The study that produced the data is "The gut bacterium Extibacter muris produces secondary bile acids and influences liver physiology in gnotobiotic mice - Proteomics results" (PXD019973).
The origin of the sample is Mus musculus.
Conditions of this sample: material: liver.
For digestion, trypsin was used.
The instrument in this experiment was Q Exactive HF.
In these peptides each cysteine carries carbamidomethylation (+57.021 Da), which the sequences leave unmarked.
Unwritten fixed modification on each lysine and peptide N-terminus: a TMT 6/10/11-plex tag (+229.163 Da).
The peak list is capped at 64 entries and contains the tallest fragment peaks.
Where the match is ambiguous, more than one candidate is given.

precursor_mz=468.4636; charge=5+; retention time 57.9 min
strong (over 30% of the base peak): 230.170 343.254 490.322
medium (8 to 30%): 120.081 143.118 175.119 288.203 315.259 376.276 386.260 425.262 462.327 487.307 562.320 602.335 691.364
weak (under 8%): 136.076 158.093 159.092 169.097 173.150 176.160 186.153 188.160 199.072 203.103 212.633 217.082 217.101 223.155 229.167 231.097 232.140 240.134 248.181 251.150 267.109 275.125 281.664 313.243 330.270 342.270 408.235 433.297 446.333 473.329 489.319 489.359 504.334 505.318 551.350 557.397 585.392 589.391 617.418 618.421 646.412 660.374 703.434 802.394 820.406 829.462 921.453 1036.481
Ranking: {"IFVGGIKEDTEEHHLR": "50%", "LFVGGIKEDTEEHHLR": "50%"}
The sequence fits with Ile and with Leu.
Precursor neutral mass: 2337.282 Da
Fragment matches under the best match: 120.081 immonium F, 158.093 y(1)-NH3, 175.119 y(1), 199.072 int. DT-H2O, 203.103 int. TE-CO, 217.082 int. DT, 223.155 int. HL-CO, 230.170 intact tag, 231.097 int. TE, 251.150 int. HL, 267.109 int. EH, 275.125 int. HH, 281.664 y(4)²⁺, 288.203 y(2), 315.259 a(1), 343.254 b(1), 408.235 y(3)-NH3, 425.262 y(3), 462.327 a(2), 487.307 int. KE, 490.322 b(2), 562.320 y(4), 585.392 int. GGIK, 589.391 b(3), 602.335 int. KED, 618.421 a(4), 646.412 b(4), 691.364 y(5), 703.434 b(5), 802.394 y(6)-H2O, 820.406 y(6), 921.453 y(7), 1036.481 y(8)